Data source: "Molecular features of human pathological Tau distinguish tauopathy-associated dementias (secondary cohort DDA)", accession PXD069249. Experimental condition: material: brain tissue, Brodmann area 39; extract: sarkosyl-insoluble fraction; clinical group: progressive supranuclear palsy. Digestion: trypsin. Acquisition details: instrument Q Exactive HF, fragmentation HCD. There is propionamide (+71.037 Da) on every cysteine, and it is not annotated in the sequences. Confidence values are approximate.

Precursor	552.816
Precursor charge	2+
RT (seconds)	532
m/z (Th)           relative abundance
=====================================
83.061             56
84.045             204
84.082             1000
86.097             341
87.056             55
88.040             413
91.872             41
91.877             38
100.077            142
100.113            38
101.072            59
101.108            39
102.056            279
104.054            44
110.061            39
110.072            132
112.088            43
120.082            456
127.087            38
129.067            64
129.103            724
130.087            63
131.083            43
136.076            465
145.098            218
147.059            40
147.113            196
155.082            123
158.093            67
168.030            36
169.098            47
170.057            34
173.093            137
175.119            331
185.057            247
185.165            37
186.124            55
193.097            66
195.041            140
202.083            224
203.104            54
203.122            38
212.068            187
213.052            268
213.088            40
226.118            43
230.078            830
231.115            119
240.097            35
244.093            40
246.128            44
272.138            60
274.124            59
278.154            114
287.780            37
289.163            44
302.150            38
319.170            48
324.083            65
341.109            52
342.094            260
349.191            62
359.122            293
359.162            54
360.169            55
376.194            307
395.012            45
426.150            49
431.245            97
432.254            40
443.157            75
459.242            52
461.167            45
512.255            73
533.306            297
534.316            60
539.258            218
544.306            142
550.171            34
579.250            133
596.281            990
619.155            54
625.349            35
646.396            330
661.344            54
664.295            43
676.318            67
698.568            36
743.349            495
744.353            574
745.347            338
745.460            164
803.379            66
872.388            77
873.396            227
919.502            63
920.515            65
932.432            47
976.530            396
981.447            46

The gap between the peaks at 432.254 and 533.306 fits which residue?
Between the peaks lies a gap of 101.052, matching threonine (T), for which the residue mass is 101.048.

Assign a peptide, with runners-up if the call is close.
KGCVITISGR (prob. 0.99)

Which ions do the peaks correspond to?
y1 +R 175.12
y3 +SG 319.17
y4 +I 432.25
y5 +T 533.31
y6 +I 646.40
y7 +V 745.46
y8 +C 919.50
y9 +G 976.53
b2 +KG 186.12
b3 +C 360.17
b4 +V 459.24
y1-17 158.09
y3-17 302.15
b2-17 169.10
b5-17(2+) 278.15
a1 101.11
a4 431.25
precursor-17(2+) 544.31
K-17 immonium 84.08
L/I immonium 86.10
R-17 immonium 112.09

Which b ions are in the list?
b2, b3 and b4.